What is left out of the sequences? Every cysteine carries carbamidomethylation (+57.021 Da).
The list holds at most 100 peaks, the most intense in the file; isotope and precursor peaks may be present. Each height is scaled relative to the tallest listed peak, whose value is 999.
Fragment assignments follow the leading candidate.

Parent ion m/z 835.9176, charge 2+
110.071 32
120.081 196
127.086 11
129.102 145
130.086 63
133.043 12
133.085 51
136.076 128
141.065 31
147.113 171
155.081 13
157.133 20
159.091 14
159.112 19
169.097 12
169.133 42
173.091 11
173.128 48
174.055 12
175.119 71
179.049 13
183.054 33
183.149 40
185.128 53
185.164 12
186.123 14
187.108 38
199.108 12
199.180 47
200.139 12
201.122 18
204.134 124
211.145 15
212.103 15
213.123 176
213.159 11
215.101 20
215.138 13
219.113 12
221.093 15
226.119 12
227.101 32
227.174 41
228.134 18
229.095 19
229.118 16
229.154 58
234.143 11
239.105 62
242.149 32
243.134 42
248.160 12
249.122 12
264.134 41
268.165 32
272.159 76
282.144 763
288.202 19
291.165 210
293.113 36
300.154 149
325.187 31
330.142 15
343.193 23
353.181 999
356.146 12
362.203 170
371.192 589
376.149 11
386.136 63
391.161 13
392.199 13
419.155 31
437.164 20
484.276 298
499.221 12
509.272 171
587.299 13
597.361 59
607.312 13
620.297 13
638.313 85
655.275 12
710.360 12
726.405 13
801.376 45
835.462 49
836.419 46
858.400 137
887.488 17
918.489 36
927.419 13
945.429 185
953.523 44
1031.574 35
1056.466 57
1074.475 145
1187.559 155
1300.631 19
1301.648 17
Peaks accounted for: imm. F at 120.081, y1-18 at 129.102, y1-17 at 130.086, imm. Y at 136.076, y1 at 147.113, a2 at 185.128, y2-18 at 186.123, y2-17 at 187.108, internal IL-28 at 199.180, y2 at 204.134, b2 at 213.123, internal LE-28 at 215.138, internal FA at 219.113, internal GY at 221.093, internal IL at 227.174, internal LE at 243.134, a3 at 272.159, b3-18 at 282.144, y3 at 291.165, internal YE at 293.113, b3 at 300.154, b4-18 at 353.181, y4 at 362.203, b4 at 371.192, internal ESGY at 437.164, b5 at 484.276, y5 at 509.272, b6 at 597.361, y6-18 at 620.297, y6 at 638.313, b7 at 726.405, y7 at 801.376, y8 at 858.400, y9-18 at 927.419, y9 at 945.429, y10-18 at 1056.466, y10 at 1074.475, y11 at 1187.559, y12 at 1300.631
Likeliest peptide: [+27.9949]-IASAILESGYEFASGK
Match confidence: very likely, 90%
Molecular formula: C75H115N17O26; Explained intensity: 79%; From protein: ATP synthase subunit gamma (LOC118279259, A0A2H1WBL5); Protein positions: 166-181; Neutral mass: 1669.821 Da; Residues whose order the peaks leave open: I1-A2

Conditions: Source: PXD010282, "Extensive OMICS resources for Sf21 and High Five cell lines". Organisms in this study: Spodoptera frugiperda and Trichoplusia ni. Recorded for this sample: strain: Sf21; material: cells; extract: tryptic peptides, high pH reversed-phase prefractionated; method: MaxQuant Andromeda peak list, HCD FTMS. The protein sample was treated with trypsin for digestion. The software merged each recognised isotope cluster into one peak at charge 1.